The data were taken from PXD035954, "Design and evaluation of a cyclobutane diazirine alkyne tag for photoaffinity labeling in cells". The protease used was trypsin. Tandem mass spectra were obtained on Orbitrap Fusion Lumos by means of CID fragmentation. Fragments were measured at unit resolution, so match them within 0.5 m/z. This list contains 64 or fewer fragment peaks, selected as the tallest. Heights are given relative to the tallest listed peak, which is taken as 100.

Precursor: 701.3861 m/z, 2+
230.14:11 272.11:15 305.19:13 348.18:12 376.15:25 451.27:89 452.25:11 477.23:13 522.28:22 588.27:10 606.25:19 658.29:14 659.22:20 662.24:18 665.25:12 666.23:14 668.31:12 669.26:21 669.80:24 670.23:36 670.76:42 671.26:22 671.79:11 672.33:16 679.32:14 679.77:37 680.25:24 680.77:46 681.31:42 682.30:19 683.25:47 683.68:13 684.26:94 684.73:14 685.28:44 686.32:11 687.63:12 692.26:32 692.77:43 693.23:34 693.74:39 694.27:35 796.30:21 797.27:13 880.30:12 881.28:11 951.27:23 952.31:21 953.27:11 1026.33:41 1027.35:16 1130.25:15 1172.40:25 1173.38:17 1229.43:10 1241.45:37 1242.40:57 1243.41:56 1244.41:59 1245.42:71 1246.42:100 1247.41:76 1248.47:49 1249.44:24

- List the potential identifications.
  1. (tmtpro)-ATENC(cam)AK(tmtpro), probability 99%

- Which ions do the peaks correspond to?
  * 451.27 = y1
* 1026.33 = y6
* 692.26 = p-H2O++
* 376.15 = b1
* 951.27 = b6
* 522.28 = y2
* 796.30 = y4
* 606.25 = b3
* 1027.35 = y6 iso1
* 797.27 = y4 iso1
* 477.23 = b2
* 348.18 = a1
* 880.30 = b5
* 665.25 = y3-NH3
* 452.25 = y1 iso1
* 588.27 = b3-H2O

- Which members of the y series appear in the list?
  y1, y2, y4 and y6.

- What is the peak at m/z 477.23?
  m/z 477.23 = b2; the first 2 residues (AT), charge 1+.

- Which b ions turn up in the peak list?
  b1, b2, b3, b5 and b6.

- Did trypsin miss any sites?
  None present.